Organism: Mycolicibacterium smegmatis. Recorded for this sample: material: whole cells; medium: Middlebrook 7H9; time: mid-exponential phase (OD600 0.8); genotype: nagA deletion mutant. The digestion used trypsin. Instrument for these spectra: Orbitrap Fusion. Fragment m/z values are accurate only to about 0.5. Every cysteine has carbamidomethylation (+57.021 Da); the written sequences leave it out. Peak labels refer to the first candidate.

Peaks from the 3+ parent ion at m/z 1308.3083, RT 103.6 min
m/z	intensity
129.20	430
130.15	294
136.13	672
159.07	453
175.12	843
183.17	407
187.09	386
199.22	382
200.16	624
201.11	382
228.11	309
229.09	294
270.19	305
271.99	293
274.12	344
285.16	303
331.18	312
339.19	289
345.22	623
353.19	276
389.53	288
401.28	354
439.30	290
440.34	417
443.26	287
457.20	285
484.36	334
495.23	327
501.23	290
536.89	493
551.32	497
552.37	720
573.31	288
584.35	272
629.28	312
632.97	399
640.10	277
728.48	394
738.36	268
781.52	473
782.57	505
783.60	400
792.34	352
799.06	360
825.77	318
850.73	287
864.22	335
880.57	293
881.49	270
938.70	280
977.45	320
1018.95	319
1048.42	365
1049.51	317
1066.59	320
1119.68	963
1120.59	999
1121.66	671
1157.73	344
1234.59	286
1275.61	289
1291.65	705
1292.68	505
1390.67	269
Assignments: y1 +R (175.12); y2 +V (274.12); y4 +YN (551.32); y6 +TE (781.52); y7 +V (880.57); y10 +PAA (1119.68); y11 +D (1234.59); y12 +G (1291.65); y13 +V (1390.67); y29(3+) (1018.95); b2 +QV (228.11); b3 +G (285.16); b5-H2O (495.23); a2 (200.16); immonium Y (136.13); immonium W (159.07); y12+i (1292.68)
Leading candidate: QVGLDTAIAHGM[Oxidation]LTMGLGGGYVTSWVGDPAAVTEYNVR
Chance of being right: 50%
Alternatives: QVGLDTAIAHGMLTM[Oxidation]GLGGGYVTSWVGDPAAVTEYNVR (40%)
Too few site-determining ions to place the modification firmly.
From protein: MaoC family protein (MSMEG_1341, A0QS41); Location: 49-86